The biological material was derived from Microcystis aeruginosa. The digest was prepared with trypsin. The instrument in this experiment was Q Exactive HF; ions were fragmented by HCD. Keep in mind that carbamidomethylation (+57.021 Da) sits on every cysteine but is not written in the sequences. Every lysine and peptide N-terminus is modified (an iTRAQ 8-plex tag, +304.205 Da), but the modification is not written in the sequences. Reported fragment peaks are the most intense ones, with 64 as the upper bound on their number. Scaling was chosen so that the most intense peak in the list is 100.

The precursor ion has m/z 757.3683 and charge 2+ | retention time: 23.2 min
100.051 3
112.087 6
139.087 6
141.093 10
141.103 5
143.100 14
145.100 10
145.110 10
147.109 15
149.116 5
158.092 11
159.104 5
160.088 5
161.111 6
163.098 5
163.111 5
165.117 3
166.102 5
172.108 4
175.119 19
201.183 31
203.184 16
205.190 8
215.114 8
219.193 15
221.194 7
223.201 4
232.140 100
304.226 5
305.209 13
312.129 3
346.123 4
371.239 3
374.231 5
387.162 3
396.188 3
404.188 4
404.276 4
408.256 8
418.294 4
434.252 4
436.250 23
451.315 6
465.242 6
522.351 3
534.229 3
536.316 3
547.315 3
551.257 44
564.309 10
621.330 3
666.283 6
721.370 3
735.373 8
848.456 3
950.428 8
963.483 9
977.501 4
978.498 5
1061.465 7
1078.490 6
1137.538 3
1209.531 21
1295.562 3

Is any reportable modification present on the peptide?
Modifications to report: none.

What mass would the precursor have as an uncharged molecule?
The neutral mass is 1512.722 Da, from (m/z − 1.00728) × 2.

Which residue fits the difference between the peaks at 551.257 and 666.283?
Gap: 115.026 | Match: aspartate (D) | Residue mass: 115.027

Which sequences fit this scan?
MQGNIDFGDGR - 0.99

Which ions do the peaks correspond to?
imm(R-NH3) 112.09 | y1-NH3+ 158.09 | y1+ 175.12 | y2-NH3+ 215.11 | y2+ 232.14 | whole tag 305.21 | y4-NH3+ 387.16 | y4+ 404.19 | a1+ 408.26 | b1+ 436.25 | y5-NH3+ 534.23 | a2+ 536.32 | y5+ 551.26 | b2+ 564.31 | b3+ 621.33 | y6+ 666.28 | b4+ 735.37 | b5+ 848.46 | y9+ 950.43 | b6+ 963.48 | y10-NH3+ 1061.47 | y10+ 1078.49

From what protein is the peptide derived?
Nitrate transport protein (MAE_14800, B0JUB4), residues 326 to 336.